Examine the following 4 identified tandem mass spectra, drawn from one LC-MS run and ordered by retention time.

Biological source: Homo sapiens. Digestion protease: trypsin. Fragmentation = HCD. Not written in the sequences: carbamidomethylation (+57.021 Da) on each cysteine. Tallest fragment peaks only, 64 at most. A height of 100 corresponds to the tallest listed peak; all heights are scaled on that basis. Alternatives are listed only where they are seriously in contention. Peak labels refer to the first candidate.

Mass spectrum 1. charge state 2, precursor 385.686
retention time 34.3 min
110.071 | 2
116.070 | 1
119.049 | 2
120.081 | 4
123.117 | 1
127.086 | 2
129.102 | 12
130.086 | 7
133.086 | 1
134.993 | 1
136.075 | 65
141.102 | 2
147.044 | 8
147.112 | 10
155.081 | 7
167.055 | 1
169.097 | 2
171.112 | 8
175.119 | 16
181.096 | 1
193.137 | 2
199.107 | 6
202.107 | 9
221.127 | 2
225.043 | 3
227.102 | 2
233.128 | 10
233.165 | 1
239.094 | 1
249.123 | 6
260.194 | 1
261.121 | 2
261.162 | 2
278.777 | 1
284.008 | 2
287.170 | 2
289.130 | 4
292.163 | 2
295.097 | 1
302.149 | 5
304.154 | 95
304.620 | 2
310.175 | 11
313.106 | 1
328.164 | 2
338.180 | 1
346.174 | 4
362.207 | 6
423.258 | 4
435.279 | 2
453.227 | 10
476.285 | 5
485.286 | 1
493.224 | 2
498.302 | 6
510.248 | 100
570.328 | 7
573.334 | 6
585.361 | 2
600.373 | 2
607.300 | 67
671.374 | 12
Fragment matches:
- 175.119: y1
- 453.227: y3
- 510.248: y4
- 607.300: y5
- 304.154: y5(2+)
- 261.121: b2
- 289.130: y2-NH3
- 493.224: y4-NH3
- 233.128: a2
- 127.086: int. PG-CO
- 155.081: int. PG
- 302.149: int. PGF
- 120.081: imm F
- 136.075: imm Y
Hits:
#1 YPGFMR | high
Molecular formula: C36H51N9O8S | Taxon: Homo sapiens

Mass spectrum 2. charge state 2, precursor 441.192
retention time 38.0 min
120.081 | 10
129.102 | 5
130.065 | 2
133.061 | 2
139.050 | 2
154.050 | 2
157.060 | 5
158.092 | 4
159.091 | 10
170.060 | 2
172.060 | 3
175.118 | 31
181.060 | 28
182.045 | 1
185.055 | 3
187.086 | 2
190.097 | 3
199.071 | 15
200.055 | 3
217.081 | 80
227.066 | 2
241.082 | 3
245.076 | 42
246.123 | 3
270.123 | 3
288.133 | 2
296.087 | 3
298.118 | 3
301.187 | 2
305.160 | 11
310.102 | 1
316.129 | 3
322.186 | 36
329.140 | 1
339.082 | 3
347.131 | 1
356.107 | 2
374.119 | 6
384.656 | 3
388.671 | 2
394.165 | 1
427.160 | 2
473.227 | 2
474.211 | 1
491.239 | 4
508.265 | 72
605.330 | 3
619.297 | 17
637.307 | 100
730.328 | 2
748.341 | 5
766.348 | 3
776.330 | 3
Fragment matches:
- 175.118: y1
- 322.186: y2
- 508.265: y3
- 637.307: y4
- 766.348: y5
- 245.076: b2
- 374.119: b3
- 158.092: y1-NH3
- 305.160: y2-NH3
- 491.239: y3-NH3
- 619.297: y4-H2O
- 748.341: y5-H2O
- 227.066: b2-H2O
- 356.107: b3-H2O
- 217.081: a2
- 288.133: int. EW-CO
- 298.118: int. EW-H2O
- 316.129: int. EW
- 120.081: imm F
- 159.091: imm W
Hits:
#1 DEEWFR | very high
Molecular formula: C40H52N10O13 | Taxon: Homo sapiens

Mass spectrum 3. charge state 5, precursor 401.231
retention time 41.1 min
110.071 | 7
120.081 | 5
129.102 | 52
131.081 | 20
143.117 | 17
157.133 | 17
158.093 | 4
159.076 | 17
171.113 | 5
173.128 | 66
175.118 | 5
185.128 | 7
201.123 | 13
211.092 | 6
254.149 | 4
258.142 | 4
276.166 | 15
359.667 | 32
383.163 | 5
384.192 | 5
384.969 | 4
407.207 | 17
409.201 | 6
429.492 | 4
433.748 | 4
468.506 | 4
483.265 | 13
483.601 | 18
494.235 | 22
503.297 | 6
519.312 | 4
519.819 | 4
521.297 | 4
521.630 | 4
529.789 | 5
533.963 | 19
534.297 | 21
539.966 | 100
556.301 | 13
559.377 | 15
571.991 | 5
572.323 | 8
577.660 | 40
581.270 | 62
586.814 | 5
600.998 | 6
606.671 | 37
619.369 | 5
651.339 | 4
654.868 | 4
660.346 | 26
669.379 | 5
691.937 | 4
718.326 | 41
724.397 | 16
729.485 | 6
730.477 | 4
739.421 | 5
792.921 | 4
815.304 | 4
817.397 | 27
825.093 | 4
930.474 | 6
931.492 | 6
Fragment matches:
- 175.118: y1
- 276.166: y2
- 407.207: y3
- 494.235: y4
- 581.270: y5
- 718.326: y6
- 359.667: y6(2+)
- 817.397: y7
- 409.201: y7(2+)
- 930.474: y8
- 529.789: y9(2+)
- 586.814: y10(2+)
- 660.346: y11(2+)
- 724.397: y12(2+)
- 483.265: y12(3+)
- 539.966: y14(3+)
- 577.660: y15(3+)
- 606.671: y16(3+)
- 185.128: b2
- 158.093: y1-NH3
- 651.339: y11-H2O(2+)
- 254.149: b3-H2O
- 157.133: a2
- 131.081: int. AS-CO
- 143.117: int. LG-CO
- 159.076: int. AS
- 171.113: int. LG
- 173.128: int. SL-CO
- 201.123: int. SL
- 258.142: int. SLG
- 503.297: int. LKFN
- 110.071: imm H
- 120.081: imm F
- 483.601: y12(3+) 13C
Hits:
#1 LASLGLKFNKIVHSSMTR | very high
Molecular formula: C89H152N26O24S | Taxon: Homo sapiens

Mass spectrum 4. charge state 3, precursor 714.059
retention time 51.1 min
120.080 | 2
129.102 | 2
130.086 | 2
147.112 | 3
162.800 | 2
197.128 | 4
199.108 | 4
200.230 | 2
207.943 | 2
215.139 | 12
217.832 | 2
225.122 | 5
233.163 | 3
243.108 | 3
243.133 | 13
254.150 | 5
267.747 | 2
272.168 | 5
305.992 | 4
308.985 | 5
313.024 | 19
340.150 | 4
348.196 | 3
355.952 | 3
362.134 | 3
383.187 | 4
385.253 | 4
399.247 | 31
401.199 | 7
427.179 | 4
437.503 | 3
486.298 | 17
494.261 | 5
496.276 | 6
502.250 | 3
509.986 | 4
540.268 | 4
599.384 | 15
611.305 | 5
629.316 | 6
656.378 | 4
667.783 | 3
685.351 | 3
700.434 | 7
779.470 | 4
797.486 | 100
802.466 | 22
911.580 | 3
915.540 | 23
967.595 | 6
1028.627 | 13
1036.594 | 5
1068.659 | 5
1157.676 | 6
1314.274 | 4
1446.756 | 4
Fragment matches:
- 272.168: y2
- 385.253: y3
- 486.298: y4
- 599.384: y5
- 700.434: y6
- 797.486: y7
- 399.247: y7(2+)
- 967.595: y9
- 1068.659: y10
- 243.133: b2
- 629.316: b6
- 779.470: y7-H2O
- 225.122: b2-H2O
- 340.150: b3-H2O
- 427.179: b4-H2O
- 540.268: b5-H2O
- 611.305: b6-H2O
- 215.139: a2
- 199.108: int. PT
- 243.108: int. NQ
Hits:
#1 ELDSLALNQSTGLPTLTLPR at M+1 | high
Molecular formula: C93H159N25O32 | Taxon: Homo sapiens